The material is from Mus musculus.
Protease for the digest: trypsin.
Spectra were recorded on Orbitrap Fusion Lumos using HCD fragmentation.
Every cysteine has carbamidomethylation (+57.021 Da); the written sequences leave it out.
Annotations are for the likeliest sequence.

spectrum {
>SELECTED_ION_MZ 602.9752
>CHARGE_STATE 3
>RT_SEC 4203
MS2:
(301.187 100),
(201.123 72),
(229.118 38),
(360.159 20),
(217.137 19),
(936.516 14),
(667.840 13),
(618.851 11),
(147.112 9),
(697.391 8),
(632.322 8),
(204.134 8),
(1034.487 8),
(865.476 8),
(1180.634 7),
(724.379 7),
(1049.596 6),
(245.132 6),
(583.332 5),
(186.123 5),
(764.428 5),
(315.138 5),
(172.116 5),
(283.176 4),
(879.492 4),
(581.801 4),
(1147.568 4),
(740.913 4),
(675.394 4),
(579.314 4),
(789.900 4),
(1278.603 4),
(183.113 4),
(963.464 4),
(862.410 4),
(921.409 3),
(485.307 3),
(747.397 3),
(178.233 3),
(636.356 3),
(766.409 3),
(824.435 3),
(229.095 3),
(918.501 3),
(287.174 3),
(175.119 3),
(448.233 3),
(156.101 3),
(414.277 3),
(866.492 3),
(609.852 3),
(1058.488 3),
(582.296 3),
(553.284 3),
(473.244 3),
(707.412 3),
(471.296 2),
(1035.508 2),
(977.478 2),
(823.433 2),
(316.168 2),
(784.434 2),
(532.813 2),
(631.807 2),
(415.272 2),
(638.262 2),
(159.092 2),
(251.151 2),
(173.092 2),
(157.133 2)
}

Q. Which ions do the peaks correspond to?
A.
y3	301.187
a2	201.123
b2	229.118
b3	360.159
internal IM-CO	217.137
y13^2	667.840
y13-H3PO4^2	618.851
y1	147.112
y7	697.391
y12^2	632.322
y2	204.134
y14^2	724.379
internal IM	245.132
y12-H3PO4^2	583.332
y2-H2O	186.123
y3-H2O	283.176
y9-H3PO4	879.492
y11^2	581.801
y15-H3PO4^2	740.913
y14-H3PO4^2	675.394
y15^2	789.900
y5	485.307
y8-H3PO4	766.409
internal TGK	287.174
y4	414.277
y10^2	553.284
b4	473.244
y9	977.478
internal MLA	316.168
y11-H3PO4^2	532.813
internal AT	173.092

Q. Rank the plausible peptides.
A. DIMLATGKLS[Phospho]PDAIPGK
Assignment confidence: confident, 99%

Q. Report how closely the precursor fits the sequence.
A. We calculate m/z 602.9739, so the error is +2.2 ppm.

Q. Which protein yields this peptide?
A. Fatty acid synthase (Fasn, P19096), residues 1568 to 1584.

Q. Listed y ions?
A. y1, y2, y3, y4, y5, y7, y9, y10, y11, y12, y13, y14 and y15.

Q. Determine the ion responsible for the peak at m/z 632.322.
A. The peak at m/z 632.322 is the ion y12^2, which here means the last 12 residues (TGKLSPDAIPGK), charge 2+.